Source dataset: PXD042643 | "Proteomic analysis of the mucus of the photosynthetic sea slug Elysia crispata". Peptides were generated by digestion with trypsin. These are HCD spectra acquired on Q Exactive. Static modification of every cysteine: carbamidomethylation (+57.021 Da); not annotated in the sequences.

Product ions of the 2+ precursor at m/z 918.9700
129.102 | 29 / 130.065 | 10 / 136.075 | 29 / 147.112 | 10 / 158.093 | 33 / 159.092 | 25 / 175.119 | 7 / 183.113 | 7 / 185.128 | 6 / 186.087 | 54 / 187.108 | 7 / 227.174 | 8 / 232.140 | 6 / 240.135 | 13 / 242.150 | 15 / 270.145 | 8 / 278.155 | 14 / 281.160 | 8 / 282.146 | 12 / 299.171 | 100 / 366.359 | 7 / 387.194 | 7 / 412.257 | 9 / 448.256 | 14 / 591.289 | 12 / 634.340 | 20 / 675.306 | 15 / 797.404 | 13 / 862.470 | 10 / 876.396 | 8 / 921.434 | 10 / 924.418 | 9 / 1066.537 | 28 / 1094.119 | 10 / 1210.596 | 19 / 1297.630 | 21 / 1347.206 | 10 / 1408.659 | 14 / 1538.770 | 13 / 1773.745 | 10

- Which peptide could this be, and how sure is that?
  - NAILQSGSPTAYWAVMK (99%)

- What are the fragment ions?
  299.171: b3, 186.087: b2, 158.093: a2, 136.075: Imm-Y, 129.102: y1-H2O, 1066.537: y9, 159.092: Imm-W, 1297.630: y12, 634.340: y5, 1210.596: y11, 242.150: internal LQ, 1408.659: y13-NH3, 448.256: y4, 278.155: y2, 797.404: y6, 1538.770: y14, 282.146: b3-NH3, 147.112: y1, 412.257: b4, 227.174: internal IL, 270.145: internal PTA, 281.160: b3-H2O, 185.128: internal AI

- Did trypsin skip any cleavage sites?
  There are none.

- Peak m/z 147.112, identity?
  That's y1 at m/z 147.112, in other words the last residue (K), charge 1+.